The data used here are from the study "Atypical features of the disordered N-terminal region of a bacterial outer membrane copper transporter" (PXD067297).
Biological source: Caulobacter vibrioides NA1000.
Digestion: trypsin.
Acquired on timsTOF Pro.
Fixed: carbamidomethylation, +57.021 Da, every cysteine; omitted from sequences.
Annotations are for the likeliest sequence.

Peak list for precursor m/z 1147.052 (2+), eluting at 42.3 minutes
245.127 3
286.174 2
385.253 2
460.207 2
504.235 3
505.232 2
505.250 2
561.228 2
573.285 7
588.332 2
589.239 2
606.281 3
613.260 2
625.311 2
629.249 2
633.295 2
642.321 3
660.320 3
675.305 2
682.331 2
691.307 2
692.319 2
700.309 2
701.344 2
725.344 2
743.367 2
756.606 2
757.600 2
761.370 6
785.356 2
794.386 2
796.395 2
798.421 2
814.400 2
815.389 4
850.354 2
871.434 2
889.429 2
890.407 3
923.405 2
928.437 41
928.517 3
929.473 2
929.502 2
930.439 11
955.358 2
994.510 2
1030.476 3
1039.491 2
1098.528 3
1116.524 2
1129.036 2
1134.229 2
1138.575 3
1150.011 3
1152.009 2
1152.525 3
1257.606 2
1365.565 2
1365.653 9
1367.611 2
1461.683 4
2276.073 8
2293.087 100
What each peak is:
504.235: y4
633.295: y5 +E
928.437: y8 +PPT
1257.606: y11 +DLT
1461.683: y13 +GF
460.207: b5
573.285: b6 +L
660.320: b7 +S
761.370: b8 +T
889.429: b10 +AG
1365.653: b14
1030.476: y20-NH3^2
642.321: b7-H2O
743.367: b8-H2O
814.400: b9-H2O
2293.087: precursor
286.174: int. ATL
Top candidate: TDAATLSTAGFDLTPPTEAERE - good
Modifications: none | Elemental formula: C97H153N25O39 | Calculated monoisotopic mass: 2292.0758 Da | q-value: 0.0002 | Source protein: Peptide methionine sulfoxide reductase MsrB (msrB, B8GY23) | Position in protein: 2-23 | Precursor neutral mass: 2292.089 Da | Specificity: one end was not made by the enzyme | Residues whose order the peaks leave open: T1-T5, D12-T14, P15-T17, A19-E22